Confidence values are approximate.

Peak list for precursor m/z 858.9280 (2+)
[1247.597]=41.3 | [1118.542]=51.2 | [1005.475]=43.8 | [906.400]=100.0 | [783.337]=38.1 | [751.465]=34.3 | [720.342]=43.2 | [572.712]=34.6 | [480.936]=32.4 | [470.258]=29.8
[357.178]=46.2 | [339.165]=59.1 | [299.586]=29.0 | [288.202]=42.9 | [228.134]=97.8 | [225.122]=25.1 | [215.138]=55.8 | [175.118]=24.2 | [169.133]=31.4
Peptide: EINLELVGEETDLDK (confidence 0.90)
Modifications: none; Formula: C73H121N17O30; Calculated mass: 1715.8465 Da; Precursor mass error: -3.0 ppm; Matched intensity: 69%; Bond coverage: 6 of 14; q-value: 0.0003; Organism: Pseudomonas aeruginosa; Neutral mass: 1715.841 Da; Order not fixed by the main ion series: E1-N3, G8-E9, E10-K15
Peak assignments:
- a2+, 215.138
- b2-H2O+, 225.122
- int IN, 228.134
- b3-H2O+, 339.165
- b3+, 357.178
- b4+, 470.258
- y6+, 720.342
- y8+, 906.400
- y9+, 1005.475
- y10+, 1118.542
- y11+, 1247.597

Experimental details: The analysed material came from Pseudomonas aeruginosa PAO1. Sample details: material: cells; medium: M9 minimal medium; time: 16 h (mid-log phase). Proteolysis: trypsin. Recorded on Q Exactive.